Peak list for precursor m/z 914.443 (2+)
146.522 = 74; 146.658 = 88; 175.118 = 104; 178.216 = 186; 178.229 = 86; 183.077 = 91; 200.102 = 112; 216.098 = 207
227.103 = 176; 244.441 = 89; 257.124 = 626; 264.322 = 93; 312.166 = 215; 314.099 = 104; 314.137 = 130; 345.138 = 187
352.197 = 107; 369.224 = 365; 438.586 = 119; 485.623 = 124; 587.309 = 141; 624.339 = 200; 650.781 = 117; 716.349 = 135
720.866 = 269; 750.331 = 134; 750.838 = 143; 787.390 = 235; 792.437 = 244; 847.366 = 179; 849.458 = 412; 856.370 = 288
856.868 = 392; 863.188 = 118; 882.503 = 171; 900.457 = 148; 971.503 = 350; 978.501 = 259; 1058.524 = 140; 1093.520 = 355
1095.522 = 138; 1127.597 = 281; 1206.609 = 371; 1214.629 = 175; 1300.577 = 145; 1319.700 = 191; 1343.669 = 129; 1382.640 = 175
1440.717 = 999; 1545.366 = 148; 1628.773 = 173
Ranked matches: {"AQGMPESGVALAEGFHAR": "secure"}
Modifications: none; Calculated monoisotopic mass: 1826.8734 Da; Explained intensity: 39%; Cleavages seen: 12 of 17; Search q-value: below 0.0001; Source protein: Mitofusin-1 (MFN1, Q8IWA4); Species: Homo sapiens; Order not shown by the fragments: A1-Q2, G8-V9, G14-A17
Explained peaks: 175.118 = y1; 183.077 = b2-NH3; 200.102 = b2; 257.124 = b3; 587.309 = y5; 716.349 = y6; 720.866 = y14 2+; 787.390 = y7; 900.457 = y8; 971.503 = y9; 1095.522 = b12-NH3; 1127.597 = y11; 1214.629 = y12; 1343.669 = y13; 1440.717 = y14; 1628.773 = y16
Likely interfering peptide: SQEYLLDEGPAPGTPPR (2+), giving 216.098 = b2; 345.138 = b3; 369.224 = y3; 792.437 = y8; 849.458 = y9; 978.501 = y10; 1093.520 = y11; 1206.609 = y12; 1319.700 = y13

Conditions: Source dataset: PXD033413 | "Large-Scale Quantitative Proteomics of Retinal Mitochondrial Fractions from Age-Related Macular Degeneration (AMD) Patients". Species: Homo sapiens. Sample details: material: retinal pigment epithelium, organelle-enriched fraction; clinical group: early AMD (Minnesota Grading System stage 2). Protein cleavage by trypsin. The measurements were made on Orbitrap Fusion Lumos.